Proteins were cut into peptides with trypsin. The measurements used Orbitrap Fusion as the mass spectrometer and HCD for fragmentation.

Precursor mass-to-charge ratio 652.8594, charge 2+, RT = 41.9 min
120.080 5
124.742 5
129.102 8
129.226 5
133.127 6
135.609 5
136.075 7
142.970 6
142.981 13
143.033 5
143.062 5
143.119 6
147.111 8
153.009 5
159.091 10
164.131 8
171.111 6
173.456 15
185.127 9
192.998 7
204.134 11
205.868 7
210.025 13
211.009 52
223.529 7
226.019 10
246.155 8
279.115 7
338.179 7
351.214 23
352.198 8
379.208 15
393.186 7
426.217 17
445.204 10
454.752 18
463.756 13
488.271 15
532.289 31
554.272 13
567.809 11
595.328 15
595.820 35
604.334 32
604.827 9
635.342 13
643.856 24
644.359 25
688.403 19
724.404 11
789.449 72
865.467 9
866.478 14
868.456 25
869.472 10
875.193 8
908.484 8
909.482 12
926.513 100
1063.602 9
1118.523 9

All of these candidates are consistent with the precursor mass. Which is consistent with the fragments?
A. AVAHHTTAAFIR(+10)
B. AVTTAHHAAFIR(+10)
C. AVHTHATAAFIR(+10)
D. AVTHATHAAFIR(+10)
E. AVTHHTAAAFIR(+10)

The answer is AVAHHTTAAFIR(+10), option A. Tally of matched b and y ions: 9 for A, 4 for B, 4 for C, 4 for D and 3 for E.

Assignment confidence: confident
Matched peaks: 120.080 F immonium, 143.119 a2, 171.111 b2, 185.127 y1, 351.214 a4, 379.208 b4, 454.752 y8-H2O(2+), 463.756 y8(2+), 532.289 y9(2+), 567.809 y10(2+), 643.856 prec-H2O(2+), 644.359 prec-H2O(2+) iso1, 688.403 y6, 789.449 y7, 908.484 y8-H2O, 909.482 y8-NH3, 926.513 y8